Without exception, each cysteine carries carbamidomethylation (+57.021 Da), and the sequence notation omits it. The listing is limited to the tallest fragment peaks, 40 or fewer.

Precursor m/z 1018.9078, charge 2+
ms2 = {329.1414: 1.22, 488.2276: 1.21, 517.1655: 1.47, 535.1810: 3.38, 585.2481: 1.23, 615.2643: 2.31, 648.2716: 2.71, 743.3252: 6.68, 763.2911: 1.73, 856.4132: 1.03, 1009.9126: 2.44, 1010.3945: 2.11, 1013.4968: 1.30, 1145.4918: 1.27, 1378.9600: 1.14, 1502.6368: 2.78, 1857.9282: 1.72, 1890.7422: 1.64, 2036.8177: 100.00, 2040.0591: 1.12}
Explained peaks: y5 = 615.26 | y7 +GA = 743.33 | y8 +I = 856.41 | y10 +CE = 1145.49 | y13 +IN(+0.98)E = 1502.64 | b5 = 535.18 | b6 +I = 648.27 | b7 +N(+0.98) = 763.29 | b17 = 1890.74 | b5-H2O = 517.17 | parent-H2O++ = 1009.91 | parent-NH3++ = 1010.39 | parent = 2036.82
Likeliest peptide: TGCTDIN(+0.98)ECEIGAHNCGK
Confidence in the match: good
Precursor error: -1.1 ppm; Bond coverage: 8 of 17; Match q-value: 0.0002; Protein match: Fibrillin-1 (FBN1, P35555); Protein positions: 1318-1335; Taxon: Homo sapiens; Residues the ladder does not order: T1-D5, C9-E10, G12-A13, H14-G17

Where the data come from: The material is from Homo sapiens. enzyme=trypsin. Tandem mass spectra were obtained on timsTOF Pro. Peaks come from MaxQuant's processed lists, in which most multiply charged fragments are given as 1+.